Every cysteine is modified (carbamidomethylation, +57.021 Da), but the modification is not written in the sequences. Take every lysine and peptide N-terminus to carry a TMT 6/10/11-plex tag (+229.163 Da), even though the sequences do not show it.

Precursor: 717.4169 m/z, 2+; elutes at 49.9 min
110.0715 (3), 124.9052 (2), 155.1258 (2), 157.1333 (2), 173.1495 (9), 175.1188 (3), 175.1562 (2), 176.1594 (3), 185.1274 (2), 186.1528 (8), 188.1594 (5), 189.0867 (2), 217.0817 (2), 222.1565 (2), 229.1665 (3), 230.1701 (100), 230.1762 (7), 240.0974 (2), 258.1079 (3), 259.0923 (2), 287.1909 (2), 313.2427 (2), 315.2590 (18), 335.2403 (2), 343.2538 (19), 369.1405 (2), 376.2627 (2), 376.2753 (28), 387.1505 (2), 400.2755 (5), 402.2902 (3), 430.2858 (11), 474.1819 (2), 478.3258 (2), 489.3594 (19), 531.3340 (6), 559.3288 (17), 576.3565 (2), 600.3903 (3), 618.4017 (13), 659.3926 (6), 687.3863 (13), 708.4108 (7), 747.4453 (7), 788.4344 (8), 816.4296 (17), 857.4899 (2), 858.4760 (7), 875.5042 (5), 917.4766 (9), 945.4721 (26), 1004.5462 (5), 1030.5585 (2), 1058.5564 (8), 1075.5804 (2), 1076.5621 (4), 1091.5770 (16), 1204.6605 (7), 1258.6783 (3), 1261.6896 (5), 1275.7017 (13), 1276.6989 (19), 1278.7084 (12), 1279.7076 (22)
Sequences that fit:
- LSEQEELK, high
Mods: only the fixed ones
Calculated mass: 1432.8179 Da
Precursor mass error: +0.9 ppm
Cleavages seen: 7 of 7
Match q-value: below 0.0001
Source protein: Structural maintenance of chromosomes flexible hinge domain-containing protein 1 (SMCHD1, A6NHR9)
Interpreted peaks: 376.2753 -> y1+, 489.3594 -> y2+, 618.4017 -> y3+, 747.4453 -> y4+, 875.5042 -> y5+, 1004.5462 -> y6+, 1091.5770 -> y7+, 343.2538 -> b1+, 430.2858 -> b2+, 559.3288 -> b3+, 687.3863 -> b4+, 816.4296 -> b5+, 945.4721 -> b6+, 1058.5564 -> b7+, 600.3903 -> y3-H2O+, 857.4899 -> y5-H2O+, 858.4760 -> y5-NH3+, 315.2590 -> a1+, 402.2902 -> a2+, 531.3340 -> a3+, 659.3926 -> a4+, 788.4344 -> a5+, 917.4766 -> a6+, 1030.5585 -> a7+, 708.4108 -> prec-H2O++, 189.0867 -> internal-SE-CO, 217.0817 -> internal-SE, 240.0974 -> internal-EQ-H2O, 258.1079 -> internal-EQ, 259.0923 -> internal-EE, 369.1405 -> internal-EQE-H2O, 387.1505 -> internal-EQE, 474.1819 -> internal-SEQE, 230.1701 -> intact tag

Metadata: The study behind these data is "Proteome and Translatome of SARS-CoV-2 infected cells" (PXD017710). Sampled organism(s): Homo sapiens. Experimental condition: run type: fraction series; material: cells; fraction: 2. The proteins had been digested by trypsin. Acquired on Q Exactive HF with HCD.